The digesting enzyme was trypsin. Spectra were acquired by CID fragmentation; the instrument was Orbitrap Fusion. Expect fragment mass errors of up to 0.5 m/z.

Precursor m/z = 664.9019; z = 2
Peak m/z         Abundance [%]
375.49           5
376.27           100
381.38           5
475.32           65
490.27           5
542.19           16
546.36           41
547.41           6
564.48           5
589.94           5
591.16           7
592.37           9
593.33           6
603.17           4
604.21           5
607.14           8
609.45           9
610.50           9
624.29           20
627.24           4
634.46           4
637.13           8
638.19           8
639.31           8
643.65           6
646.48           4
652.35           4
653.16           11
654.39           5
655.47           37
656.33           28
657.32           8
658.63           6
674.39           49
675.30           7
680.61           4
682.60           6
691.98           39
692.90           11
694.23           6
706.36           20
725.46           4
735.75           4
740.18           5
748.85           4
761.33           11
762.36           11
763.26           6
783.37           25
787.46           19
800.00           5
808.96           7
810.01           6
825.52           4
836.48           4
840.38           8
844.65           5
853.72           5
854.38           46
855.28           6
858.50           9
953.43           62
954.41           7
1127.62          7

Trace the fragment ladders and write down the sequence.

Precursor at m/z 664.9019 and 2+, hence neutral mass 1327.789 Da.

We read the y series from the C-terminus, starting from water plus a proton (19.018):
y1 376.27: +357.25 = K(+229.16)
y2 475.32: +99.05 = V
y3 546.36: +71.04 = A
y4 674.39: +128.03 = Q
y5 787.46: +113.07 = L/I
y6 858.50: +71.04 = A
Spacing between the final y ion and MH+: 470.30 = possibly K(+229.16) + L/I

b fragments, read from the N-terminus, starting with one proton (1.007):
b 542.19: +541.18 = residues left unassigned
b 783.37: +241.18 = possibly L/I + Q
b 854.38: +71.01 = A
b 953.43: +99.05 = V
From the last b ion to the whole peptide (MH+ - H2O): 357.36 = K(+229.16)

Result: <gap 470.30>ALQAVK(+229.16), incomplete where a mass is shown. I and L are not distinguished.

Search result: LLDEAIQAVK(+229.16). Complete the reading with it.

LLDE accounts for the 470.30 gap (calc. 470.238).
Total: 1327.791 Da calculated, 1327.789 Da from the precursor.

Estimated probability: 99%
Fragment ions: 376.27: y1+, 475.32: y2+, 542.19: b5+, 546.36: y3+, 547.41: y3+ iso1, 674.39: y4+, 675.30: y4+ iso1, 783.37: b7+, 787.46: y5+, 836.48: b8-H2O+, 854.38: b8+, 855.28: b8+ iso1, 858.50: y6+, 953.43: b9+, 954.41: b9+ iso1